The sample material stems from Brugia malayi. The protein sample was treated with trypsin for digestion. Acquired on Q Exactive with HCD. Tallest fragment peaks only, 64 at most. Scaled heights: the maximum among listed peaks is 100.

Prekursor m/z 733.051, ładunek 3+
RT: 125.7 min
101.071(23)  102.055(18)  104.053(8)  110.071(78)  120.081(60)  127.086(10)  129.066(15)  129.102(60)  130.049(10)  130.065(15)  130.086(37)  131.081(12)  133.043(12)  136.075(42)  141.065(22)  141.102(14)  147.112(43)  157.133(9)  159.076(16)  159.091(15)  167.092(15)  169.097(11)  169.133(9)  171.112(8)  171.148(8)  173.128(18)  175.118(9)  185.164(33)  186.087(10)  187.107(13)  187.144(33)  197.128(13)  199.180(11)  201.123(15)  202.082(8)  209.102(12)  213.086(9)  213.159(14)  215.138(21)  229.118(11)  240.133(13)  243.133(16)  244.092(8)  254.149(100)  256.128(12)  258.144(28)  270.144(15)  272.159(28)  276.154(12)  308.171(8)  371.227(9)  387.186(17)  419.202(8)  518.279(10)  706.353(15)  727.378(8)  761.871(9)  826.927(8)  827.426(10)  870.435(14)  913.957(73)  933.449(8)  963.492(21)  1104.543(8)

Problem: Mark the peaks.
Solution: 147.112 -> y1 +K, 276.154 -> y2 +E, 518.279 -> y4 +IE, 1104.543 -> y10, 706.353 -> y13++ +GLH, 826.927 -> y15++ +IQ, 870.435 -> y16++ +S, 913.957 -> y17++ +S, 963.492 -> y18++ +V, 159.076 -> b2 +GT, 272.159 -> b3 +L, 371.227 -> b4 +V, 129.102 -> y1-H2O, 130.086 -> y1-NH3, 258.144 -> y2-H2O, 387.186 -> y3-H2O, 761.871 -> y14-NH3++, 141.065 -> b2-H2O, 254.149 -> b3-H2O, 131.081 -> a2, 727.378 -> precursor-NH3+++, 169.097 -> VS-H2O internal, 171.112 -> GL internal, 173.128 -> SI-CO internal, 185.164 -> LV-CO internal, 186.087 -> QG internal, 187.107 -> VS internal, 187.144 -> TL-CO internal, 197.128 -> TL-H2O internal, 201.123 -> SI internal, 209.102 -> HA internal, 213.159 -> LV internal, 215.138 -> TL internal, 243.133 -> IE internal, 308.171 -> GLH internal, 101.071 -> immonium Q, 102.055 -> immonium E, 110.071 -> immonium H, 827.426 -> y15++ M+1

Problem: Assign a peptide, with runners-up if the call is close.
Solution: GTLVSSIQGLHADESALIEEK
How sure: 0.99